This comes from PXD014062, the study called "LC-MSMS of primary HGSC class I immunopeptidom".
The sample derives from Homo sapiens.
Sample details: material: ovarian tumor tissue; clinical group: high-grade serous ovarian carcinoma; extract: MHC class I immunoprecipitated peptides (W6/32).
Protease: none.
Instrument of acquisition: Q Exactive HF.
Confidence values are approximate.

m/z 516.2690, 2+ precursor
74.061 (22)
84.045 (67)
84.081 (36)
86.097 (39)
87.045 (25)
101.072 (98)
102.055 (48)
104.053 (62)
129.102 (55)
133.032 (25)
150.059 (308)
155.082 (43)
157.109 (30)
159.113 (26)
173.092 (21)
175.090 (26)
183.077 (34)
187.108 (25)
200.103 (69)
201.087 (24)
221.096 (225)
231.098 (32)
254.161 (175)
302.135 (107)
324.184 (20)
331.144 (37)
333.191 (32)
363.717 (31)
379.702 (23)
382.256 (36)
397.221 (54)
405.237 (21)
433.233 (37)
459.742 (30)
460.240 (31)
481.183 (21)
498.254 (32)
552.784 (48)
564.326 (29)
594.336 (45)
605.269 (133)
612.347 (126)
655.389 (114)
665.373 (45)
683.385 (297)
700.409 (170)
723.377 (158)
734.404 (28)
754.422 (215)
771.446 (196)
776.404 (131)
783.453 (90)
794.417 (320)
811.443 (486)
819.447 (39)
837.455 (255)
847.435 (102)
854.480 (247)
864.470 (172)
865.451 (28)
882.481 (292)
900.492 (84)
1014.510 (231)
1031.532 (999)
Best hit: RPKTEAQAM
Conf.: almost certain
Modifications: none
Monoisotopic mass: 1030.5230 Da
Precursor error: +0.5 ppm
Bond coverage: 6 of 8
From protein: G-protein coupled receptor-associated sorting protein 2 (GPRASP2, Q96D09)
Protein positions: 61-69
Species: Homo sapiens
Measured neutral mass: 1030.523 Da
Fragment assignments: 150.06 -> y1 | 221.10 -> y2 | 254.16 -> b2 | 382.26 -> b3 | 612.35 -> b5 | 683.39 -> b6 | 811.44 -> b7 | 882.48 -> b8 | 331.14 -> y3-18 | 594.34 -> b5-18 | 665.37 -> b6-18 | 333.19 -> b6-18(2+) | 794.42 -> b7-17 | 397.22 -> b7-18(2+) | 864.47 -> b8-18 | 865.45 -> b8-17 | 433.23 -> b8-17(2+) | 655.39 -> a6 | 783.45 -> a7 | 854.48 -> a8 | 1031.53 -> prec | 302.14 -> TEA internal | 74.06 -> immonium T | 84.05 -> immonium E-18 | 84.08 -> immonium K-17 | 101.07 -> immonium Q | 102.06 -> immonium E | 104.05 -> immonium M